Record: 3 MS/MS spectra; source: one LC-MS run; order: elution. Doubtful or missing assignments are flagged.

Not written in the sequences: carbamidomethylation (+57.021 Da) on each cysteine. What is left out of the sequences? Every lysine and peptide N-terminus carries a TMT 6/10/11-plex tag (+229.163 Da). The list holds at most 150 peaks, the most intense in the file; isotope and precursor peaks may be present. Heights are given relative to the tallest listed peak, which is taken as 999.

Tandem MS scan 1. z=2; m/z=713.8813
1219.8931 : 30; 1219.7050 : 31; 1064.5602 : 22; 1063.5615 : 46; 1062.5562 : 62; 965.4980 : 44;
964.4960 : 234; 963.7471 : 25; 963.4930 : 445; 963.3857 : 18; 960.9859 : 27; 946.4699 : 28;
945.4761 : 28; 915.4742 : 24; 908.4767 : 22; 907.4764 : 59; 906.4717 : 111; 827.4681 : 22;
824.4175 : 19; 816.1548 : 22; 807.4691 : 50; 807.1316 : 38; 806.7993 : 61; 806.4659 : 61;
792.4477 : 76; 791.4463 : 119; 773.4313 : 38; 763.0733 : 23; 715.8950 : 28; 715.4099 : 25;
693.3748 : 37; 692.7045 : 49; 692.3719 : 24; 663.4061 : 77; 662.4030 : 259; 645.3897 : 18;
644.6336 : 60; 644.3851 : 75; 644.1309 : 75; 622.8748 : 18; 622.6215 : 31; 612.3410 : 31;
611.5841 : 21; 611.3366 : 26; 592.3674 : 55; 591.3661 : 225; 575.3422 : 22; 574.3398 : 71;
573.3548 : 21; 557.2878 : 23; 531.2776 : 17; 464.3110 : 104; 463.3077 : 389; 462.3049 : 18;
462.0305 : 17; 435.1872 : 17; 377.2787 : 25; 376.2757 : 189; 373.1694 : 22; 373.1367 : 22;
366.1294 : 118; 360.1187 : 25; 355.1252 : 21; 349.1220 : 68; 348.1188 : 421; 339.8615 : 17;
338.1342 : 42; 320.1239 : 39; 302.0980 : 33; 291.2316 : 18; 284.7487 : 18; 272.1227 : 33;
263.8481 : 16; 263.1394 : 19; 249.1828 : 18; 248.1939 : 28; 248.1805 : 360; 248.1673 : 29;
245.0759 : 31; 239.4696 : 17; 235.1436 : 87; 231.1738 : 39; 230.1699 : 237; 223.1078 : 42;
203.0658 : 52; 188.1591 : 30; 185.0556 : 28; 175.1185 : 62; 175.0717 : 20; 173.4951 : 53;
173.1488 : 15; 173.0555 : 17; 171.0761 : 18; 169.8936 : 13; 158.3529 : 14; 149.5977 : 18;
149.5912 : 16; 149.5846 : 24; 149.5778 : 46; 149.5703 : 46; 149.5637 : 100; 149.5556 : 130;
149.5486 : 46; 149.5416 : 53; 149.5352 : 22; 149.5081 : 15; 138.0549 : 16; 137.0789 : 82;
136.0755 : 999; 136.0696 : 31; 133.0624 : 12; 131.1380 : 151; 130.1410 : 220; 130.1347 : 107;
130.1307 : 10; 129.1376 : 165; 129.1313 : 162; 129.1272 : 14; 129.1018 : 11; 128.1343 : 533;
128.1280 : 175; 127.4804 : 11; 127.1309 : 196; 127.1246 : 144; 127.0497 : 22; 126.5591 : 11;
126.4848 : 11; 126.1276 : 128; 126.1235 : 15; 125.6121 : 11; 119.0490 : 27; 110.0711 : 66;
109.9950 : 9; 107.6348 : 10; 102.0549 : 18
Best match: none found

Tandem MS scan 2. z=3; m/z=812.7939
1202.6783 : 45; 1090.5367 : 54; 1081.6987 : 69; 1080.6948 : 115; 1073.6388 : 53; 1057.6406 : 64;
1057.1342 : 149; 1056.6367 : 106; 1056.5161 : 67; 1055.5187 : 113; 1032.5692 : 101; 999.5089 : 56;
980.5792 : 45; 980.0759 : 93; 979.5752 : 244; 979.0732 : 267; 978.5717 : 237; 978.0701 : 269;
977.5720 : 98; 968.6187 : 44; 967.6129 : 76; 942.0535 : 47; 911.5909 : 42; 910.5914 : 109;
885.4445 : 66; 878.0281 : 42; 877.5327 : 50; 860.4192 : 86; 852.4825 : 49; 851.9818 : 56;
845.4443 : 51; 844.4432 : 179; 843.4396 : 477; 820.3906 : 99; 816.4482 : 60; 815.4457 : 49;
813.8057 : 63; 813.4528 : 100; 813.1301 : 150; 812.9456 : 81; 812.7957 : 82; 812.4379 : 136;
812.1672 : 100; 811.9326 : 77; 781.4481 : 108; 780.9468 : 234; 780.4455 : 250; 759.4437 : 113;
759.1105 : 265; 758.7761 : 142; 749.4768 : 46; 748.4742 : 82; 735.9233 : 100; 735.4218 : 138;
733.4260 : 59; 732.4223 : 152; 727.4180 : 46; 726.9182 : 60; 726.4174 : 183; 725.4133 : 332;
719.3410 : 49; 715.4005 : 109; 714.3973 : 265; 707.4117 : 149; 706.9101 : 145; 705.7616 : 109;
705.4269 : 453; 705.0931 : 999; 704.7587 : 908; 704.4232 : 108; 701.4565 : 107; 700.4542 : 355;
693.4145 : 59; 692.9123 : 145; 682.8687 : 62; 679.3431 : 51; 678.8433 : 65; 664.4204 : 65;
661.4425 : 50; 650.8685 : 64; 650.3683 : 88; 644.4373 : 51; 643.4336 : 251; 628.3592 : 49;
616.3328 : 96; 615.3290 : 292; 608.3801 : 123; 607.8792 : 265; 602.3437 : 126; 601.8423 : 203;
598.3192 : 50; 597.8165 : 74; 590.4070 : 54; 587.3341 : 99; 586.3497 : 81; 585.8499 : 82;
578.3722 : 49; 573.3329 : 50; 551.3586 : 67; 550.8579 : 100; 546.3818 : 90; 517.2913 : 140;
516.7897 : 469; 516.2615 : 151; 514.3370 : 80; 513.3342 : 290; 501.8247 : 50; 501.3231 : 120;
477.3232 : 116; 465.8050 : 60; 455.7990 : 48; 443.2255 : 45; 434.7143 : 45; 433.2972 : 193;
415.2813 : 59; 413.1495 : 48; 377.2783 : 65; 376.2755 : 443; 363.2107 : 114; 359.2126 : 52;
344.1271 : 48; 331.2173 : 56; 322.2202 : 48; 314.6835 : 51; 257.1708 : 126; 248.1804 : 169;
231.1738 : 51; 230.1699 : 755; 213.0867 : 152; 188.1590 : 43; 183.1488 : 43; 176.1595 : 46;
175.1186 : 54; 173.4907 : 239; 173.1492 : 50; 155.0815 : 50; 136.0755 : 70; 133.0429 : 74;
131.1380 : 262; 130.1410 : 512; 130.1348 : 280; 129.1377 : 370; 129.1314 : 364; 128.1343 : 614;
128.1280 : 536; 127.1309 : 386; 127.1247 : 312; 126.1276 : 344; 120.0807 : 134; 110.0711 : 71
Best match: no peptide assigned
Part of the spectrum fits: DGNVVEPDMSAGFCPDHK, charge 3, m/z 811.72; its peaks: y1 376.28, y2 513.33, b3 516.26, b4 615.33, y3 628.36, b5 714.40, y4 725.41, b6 843.44, y5 885.44, b8 1055.52

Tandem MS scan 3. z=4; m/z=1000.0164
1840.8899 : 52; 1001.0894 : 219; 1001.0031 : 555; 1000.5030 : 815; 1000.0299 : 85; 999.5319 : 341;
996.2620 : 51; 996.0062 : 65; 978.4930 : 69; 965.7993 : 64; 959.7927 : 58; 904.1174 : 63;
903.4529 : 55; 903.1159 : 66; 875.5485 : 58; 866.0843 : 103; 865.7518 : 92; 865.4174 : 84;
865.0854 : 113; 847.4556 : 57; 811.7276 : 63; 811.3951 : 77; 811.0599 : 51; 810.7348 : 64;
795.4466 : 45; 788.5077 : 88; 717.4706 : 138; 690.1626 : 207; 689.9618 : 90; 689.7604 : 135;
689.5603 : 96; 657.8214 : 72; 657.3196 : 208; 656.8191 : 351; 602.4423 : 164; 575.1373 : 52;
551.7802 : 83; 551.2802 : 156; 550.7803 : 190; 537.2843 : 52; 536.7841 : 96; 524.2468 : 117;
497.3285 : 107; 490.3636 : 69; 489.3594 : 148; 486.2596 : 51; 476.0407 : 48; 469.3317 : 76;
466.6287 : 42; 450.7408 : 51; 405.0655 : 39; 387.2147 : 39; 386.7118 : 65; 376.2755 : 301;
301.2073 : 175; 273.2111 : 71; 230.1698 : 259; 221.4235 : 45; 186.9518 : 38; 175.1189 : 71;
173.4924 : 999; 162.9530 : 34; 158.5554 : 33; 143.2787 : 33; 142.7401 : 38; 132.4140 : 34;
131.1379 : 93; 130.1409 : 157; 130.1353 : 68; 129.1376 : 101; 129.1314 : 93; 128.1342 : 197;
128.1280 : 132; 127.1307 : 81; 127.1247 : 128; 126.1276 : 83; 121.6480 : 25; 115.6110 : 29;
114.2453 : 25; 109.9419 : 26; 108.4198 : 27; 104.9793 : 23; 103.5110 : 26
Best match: no confident match

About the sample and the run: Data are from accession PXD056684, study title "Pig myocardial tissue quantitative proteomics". The sample was sourced from Sus scrofa domesticus. Conditions of this sample: strain: Large White; material: myocardial tissue. Digestion of the proteins employed trypsin. Data were collected with HCD fragmentation on Orbitrap Fusion.